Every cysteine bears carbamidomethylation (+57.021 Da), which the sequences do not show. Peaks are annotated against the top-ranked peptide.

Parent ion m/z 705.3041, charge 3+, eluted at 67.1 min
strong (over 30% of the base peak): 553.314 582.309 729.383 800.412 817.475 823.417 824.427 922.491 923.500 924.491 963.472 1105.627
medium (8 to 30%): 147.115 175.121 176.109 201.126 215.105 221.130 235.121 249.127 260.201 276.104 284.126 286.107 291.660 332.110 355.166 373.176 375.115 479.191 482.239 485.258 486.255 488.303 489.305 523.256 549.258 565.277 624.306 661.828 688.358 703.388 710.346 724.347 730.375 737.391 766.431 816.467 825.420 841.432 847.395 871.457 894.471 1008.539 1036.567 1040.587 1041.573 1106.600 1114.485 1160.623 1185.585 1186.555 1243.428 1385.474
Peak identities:
- 175.121: y1
- 291.660: y4++
- 485.258: y3
- 549.258: y9-NH3++
- 565.277: y4-NH3
- 582.309: y4
- 661.828: y11++
- 710.346: y12++
- 729.383: y5
- 800.412: y6
- 847.395: y14++
- 871.457: y7
- 1185.585: y10
- 1243.428: b10
Top candidate: CN[Ammonia-loss]YNCPHANEAAFPFYR
Chance of being right: 0.65
Not ruled out: CNYN[Ammonia-loss]CPHANEAAFPFYR (0.05)
Positional isomers that this scan does not fully resolve.

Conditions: Sample organism: Homo sapiens. Experimental condition: strain: HK-2; material: cells; treatment: sodium oxalate. The proteins had been digested by trypsin. Fragmentation was carried out by HCD, with Q Exactive as the instrument.